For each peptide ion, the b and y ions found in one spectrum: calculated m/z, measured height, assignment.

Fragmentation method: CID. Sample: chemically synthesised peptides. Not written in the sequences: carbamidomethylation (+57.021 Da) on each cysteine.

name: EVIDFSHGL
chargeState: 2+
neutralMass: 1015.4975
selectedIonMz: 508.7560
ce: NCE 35
189.123[2] (y2+)
207.111[1] (y4++)
229.118[25] (b2+)
280.645[1] (y5++)
326.182[9] (y3+)
338.158[1] (y6++)
342.202[4] (b3+)
394.701[81] (y7++)
413.214[86] (y4+)
457.229[2] (b4+)
560.283[65] (y5+)
604.298[2] (b5+)
675.310[100] (y6+)
691.330[1] (b6+)
788.394[37] (y7+)
828.389[1] (b7+)
885.410[2] (b8+)
887.462[1] (y8+)

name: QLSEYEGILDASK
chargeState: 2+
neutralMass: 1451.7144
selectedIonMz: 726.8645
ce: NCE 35
234.145[3] (y2+)
242.150[14] (b2+)
305.182[13] (y3+)
329.182[3] (b3+)
352.203[1] (y7++)
420.209[40] (y4+)
458.225[5] (b4+)
498.256[3] (y9++)
533.293[82] (y5+)
562.777[5] (y10++)
606.293[14] (y11++)
621.288[5] (b5+)
646.377[15] (y6+)
662.835[5] (y12++)
703.398[100] (y7+)
750.330[10] (b6+)
807.352[3] (b7+)
832.441[68] (y8+)
920.436[12] (b8+)
995.504[72] (y9+)
1033.520[8] (b9+)
1124.547[18] (y10+)
1148.547[6] (b10+)
1211.579[79] (y11+)
1219.584[4] (b11+)
1306.616[4] (b12+)
1324.663[2] (y12+)

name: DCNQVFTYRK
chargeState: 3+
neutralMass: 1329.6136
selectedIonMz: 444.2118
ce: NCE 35
147.113[4] (y1+)
276.065[21] (b2+)
284.166[14] (y4++)
303.214[3] (y2+)
357.700[29] (y5++)
390.108[2] (b3+)
407.235[11] (y6++)
466.277[5] (y3+)
471.264[18] (y7++)
518.166[9] (b4+)
528.285[100] (y8++)
567.325[14] (y4+)
592.761[12] (b9++)
608.301[9] (y9++)
617.235[10] (b5+)
714.393[11] (y5+)
764.303[1] (b6+)
813.462[2] (y6+)
865.351[1] (b7+)
941.520[1] (y7+)
1055.563[1] (y8+)

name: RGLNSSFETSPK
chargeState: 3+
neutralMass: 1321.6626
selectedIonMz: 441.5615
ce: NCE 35
147.113[3] (y1+)
164.111[1] (b3++)
166.102[1] (y3++)
214.130[1] (b2+)
216.626[1] (y4++)
221.132[1] (b4++)
244.166[6] (y2+)
264.648[5] (b5++)
281.148[7] (y5++)
308.164[42] (b6++)
327.214[6] (b3+)
331.198[13] (y3+)
354.682[57] (y6++)
381.698[9] (b7++)
398.198[12] (y7++)
432.245[100] (y4+)
441.257[1] (b4+)
441.714[1] (y8++)
446.220[1] (b8++)
496.743[22] (b9++)
528.289[19] (b5+)
540.259[37] (b10++)
561.288[82] (y5+)
583.788[3] (y11++)
588.786[12] (b11++)
615.321[31] (b6+)
708.356[85] (y6+)
762.389[6] (b7+)
795.388[4] (y7+)
882.420[1] (y8+)
891.432[1] (b8+)

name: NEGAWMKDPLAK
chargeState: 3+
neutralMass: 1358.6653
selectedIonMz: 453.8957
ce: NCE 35
147.113[1] (y1+)
166.121[1] (y3++)
214.647[3] (y4++)
218.150[1] (y2+)
244.093[8] (b2+)
272.160[2] (y5++)
301.114[1] (b3+)
331.234[1] (y3+)
336.208[3] (y6++)
372.151[1] (b4+)
401.728[5] (y7++)
466.700[3] (b8++)
494.768[7] (y8++)
515.227[1] (b9++)
530.286[4] (y9++)
543.314[3] (y5+)
558.231[1] (b5+)
558.797[100] (y10++)
571.769[1] (b10++)
607.287[2] (b11++)
623.318[12] (y11++)
689.271[3] (b6+)
802.449[1] (y7+)
932.393[1] (b8+)
988.528[1] (y8+)
1116.587[1] (y10+)

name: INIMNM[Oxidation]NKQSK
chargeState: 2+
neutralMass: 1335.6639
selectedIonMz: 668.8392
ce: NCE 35
228.134[28] (b2+)
234.145[16] (y2+)
341.218[26] (b3+)
362.203[23] (y3+)
376.192[11] (y6++)
433.213[10] (y7++)
472.259[14] (b4+)
488.241[8] (b8++)
490.298[9] (y4+)
498.734[15] (y8++)
552.270[7] (b9++)
555.276[99] (y9++)
586.302[41] (b5+)
595.786[36] (b10++)
604.341[47] (y5+)
612.297[100] (y10++)
733.337[17] (b6+)
751.377[16] (y6+)
847.380[9] (b7+)
865.420[63] (y7+)
975.475[4] (b8+)
996.460[54] (y8+)
1103.534[14] (b9+)
1109.544[25] (y9+)
1190.566[17] (b10+)
1223.587[3] (y10+)

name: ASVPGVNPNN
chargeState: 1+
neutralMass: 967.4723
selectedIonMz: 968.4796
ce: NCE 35
344.156[3] (y3+)
355.198[1] (b4+)
412.219[1] (b5+)
458.199[8] (y4+)
511.287[1] (b6+)
557.268[1] (y5+)
614.289[1] (y6+)
625.330[11] (b7+)
711.342[100] (y7+)
722.383[1] (b8+)
810.410[8] (y8+)
836.426[4] (b9+)
897.442[1] (y9+)

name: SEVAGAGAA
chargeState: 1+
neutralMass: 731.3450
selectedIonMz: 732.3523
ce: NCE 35
217.082[1] (b2+)
289.151[1] (y4+)
316.150[1] (b3+)
346.172[8] (y5+)
387.187[1] (b4+)
417.209[14] (y6+)
444.209[2] (b5+)
515.246[23] (b6+)
516.278[9] (y7+)
572.267[20] (b7+)
643.305[100] (b8+)

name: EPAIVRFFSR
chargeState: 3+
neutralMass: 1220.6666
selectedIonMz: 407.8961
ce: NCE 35
175.119[16] (y1+)
205.113[1] (y3++)
227.103[6] (b2+)
262.151[25] (y2+)
298.140[1] (b3+)
333.700[7] (b6++)
356.698[100] (y5++)
406.232[8] (y6++)
407.235[1] (b7++)
409.219[4] (y3+)
462.774[30] (y7++)
480.769[6] (b8++)
498.293[58] (y8++)
510.292[2] (b5+)
546.819[3] (y9++)
556.288[53] (y4+)
666.393[1] (b6+)
712.389[1] (y5+)
813.462[1] (b7+)

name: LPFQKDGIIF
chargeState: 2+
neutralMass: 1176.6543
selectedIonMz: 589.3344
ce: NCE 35
166.086[1] (y1+)
211.144[3] (b2+)
279.170[16] (y2+)
307.687[1] (b5++)
358.213[3] (b3+)
365.200[1] (b6++)
392.254[1] (y3+)
393.711[1] (b7++)
410.732[1] (y7++)
449.276[1] (y4+)
450.253[15] (b8++)
484.266[17] (y8++)
486.271[6] (b4+)
506.795[29] (b9++)
532.792[100] (y9++)
564.303[1] (y5+)
614.366[5] (b5+)
692.398[12] (y6+)
729.393[4] (b6+)
786.414[6] (b7+)
820.456[8] (y7+)
899.499[43] (b8+)
967.525[18] (y8+)
1012.583[12] (b9+)
1064.578[3] (y9+)

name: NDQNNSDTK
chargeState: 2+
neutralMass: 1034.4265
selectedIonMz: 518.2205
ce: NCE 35
230.077[12] (b2+)
248.160[14] (y2+)
358.136[6] (b3+)
363.187[14] (y3+)
472.179[100] (b4+)
564.262[7] (y5+)
673.254[3] (b6+)
678.305[23] (y6+)
788.281[35] (b7+)
806.364[40] (y7+)
889.328[15] (b8+)

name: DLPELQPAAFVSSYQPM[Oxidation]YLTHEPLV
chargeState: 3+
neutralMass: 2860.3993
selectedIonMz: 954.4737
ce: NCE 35
326.171[1] (b3+)
328.223[4] (y3+)
348.190[1] (y6++)
455.214[3] (b4+)
457.266[1] (y4+)
486.263[2] (y8++)
568.298[14] (b5+)
594.325[5] (y5+)
608.308[21] (y10++)
672.337[5] (y11++)
695.372[12] (y6+)
696.356[27] (b6+)
753.869[6] (y12++)
793.409[1] (b7+)
797.385[12] (y13++)
808.456[7] (y7+)
840.901[16] (y14++)
864.446[7] (b8+)
890.435[30] (y15++)
935.483[37] (b9+)
963.969[5] (y16++)
971.520[3] (y8+)
999.487[5] (y17++)
1082.552[14] (b10+)
1083.532[100] (y19++)
1118.555[2] (y9+)
1147.562[16] (y20++)
1181.620[12] (b11+)
1203.078[4] (b21++)
1204.104[6] (y21++)
1215.608[34] (y10+)
1267.599[18] (b22++)
1268.625[16] (y22++)
1268.652[16] (b12+)
1317.151[7] (y23++)
1343.666[5] (y11+)
1355.684[3] (b13+)
1372.667[6] (b24++)
1373.693[7] (y24++)
1506.730[1] (y12+)
1518.747[3] (b14+)
1593.762[1] (y13+)
1646.806[6] (b15+)
1680.794[1] (y14+)
1743.859[1] (b16+)
1779.862[1] (y15+)
1890.894[1] (b17+)

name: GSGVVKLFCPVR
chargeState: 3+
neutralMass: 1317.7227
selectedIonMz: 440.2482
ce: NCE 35
145.061[5] (b2+)
175.119[1] (y1+)
186.124[1] (y3++)
202.082[1] (b3+)
266.139[2] (y4++)
274.187[3] (y2+)
301.151[12] (b4+)
321.203[1] (b7++)
339.673[4] (y5++)
371.240[11] (y3+)
394.737[3] (b8++)
396.215[2] (y6++)
400.219[3] (b5+)
460.263[10] (y7++)
474.752[7] (b9++)
509.797[61] (y8++)
523.279[1] (b10++)
528.314[1] (b6+)
531.271[4] (y4+)
559.331[29] (y9++)
572.813[1] (b11++)
587.842[100] (y10++)
631.358[1] (y11++)
641.398[1] (b7+)
678.339[1] (y5+)
788.466[1] (b8+)
791.423[1] (y6+)
919.518[1] (y7+)
948.497[1] (b9+)

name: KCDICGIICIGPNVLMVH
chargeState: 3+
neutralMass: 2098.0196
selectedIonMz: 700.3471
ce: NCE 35
250.138[1] (y4++)
255.145[4] (y2+)
259.126[1] (b4++)
289.133[1] (b2+)
339.141[2] (b5++)
367.652[1] (b6++)
386.186[13] (y3+)
405.221[30] (y7++)
424.194[7] (b7++)
433.731[20] (y8++)
480.736[8] (b8++)
490.273[14] (y9++)
499.270[15] (y4+)
517.244[10] (b4+)
560.751[25] (b9++)
570.289[34] (y10++)
598.338[5] (y5+)
617.293[30] (b10++)
626.831[45] (y11++)
645.804[50] (b11++)
683.373[16] (y12++)
694.330[1] (b12++)
712.381[6] (y6+)
734.296[6] (b6+)
751.352[4] (b13++)
800.886[21] (b14++)
809.434[78] (y7+)
847.380[35] (b7+)
848.441[17] (y15++)
857.428[39] (b15++)
866.455[100] (y8+)
922.948[6] (b16++)
960.464[21] (b8+)
972.482[16] (b17++)
979.539[25] (y9+)
985.970[4] (y17++)
1120.495[10] (b9+)
1139.570[15] (y10+)
1233.579[10] (b10+)
1252.654[4] (y11+)
1290.600[8] (b11+)